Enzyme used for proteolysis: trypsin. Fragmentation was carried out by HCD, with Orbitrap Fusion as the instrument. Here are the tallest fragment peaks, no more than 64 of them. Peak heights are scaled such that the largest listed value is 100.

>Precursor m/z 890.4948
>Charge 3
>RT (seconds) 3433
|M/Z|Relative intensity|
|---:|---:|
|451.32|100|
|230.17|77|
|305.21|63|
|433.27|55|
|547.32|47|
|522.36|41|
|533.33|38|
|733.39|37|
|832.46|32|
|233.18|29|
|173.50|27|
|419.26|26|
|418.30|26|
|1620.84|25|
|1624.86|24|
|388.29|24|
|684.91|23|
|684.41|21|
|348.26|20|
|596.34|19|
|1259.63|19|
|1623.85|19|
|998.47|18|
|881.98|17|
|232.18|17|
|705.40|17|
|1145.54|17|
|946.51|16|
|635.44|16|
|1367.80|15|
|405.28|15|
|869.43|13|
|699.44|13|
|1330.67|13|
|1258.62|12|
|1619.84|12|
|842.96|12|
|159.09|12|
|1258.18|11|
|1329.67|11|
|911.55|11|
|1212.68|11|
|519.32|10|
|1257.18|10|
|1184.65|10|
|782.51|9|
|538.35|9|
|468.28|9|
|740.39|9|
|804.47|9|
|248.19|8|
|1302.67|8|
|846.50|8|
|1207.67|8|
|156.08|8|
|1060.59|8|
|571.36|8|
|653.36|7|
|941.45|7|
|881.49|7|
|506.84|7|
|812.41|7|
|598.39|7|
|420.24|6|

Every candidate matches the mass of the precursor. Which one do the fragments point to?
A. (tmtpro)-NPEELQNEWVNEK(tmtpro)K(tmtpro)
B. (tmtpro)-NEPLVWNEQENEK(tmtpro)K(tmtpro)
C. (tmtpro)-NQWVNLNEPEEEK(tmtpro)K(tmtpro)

C
In terms of matched b and y ions, the counts are 4 for A, 3 for B and 11 for C.

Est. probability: 0.99
Fragment annotation: W immonium at 159.09, tag ion at 305.21, b1 at 419.26, y1 at 451.32, y3++ at 506.84, a2 at 519.32, b2 at 547.32, y4++ at 571.36, y6++ at 684.41, y6++ 13C at 684.91, a3 at 705.40, b3 at 733.39, a4 at 804.47, b4 at 832.46, b5 at 946.51, b8 at 1302.67, y6 at 1367.80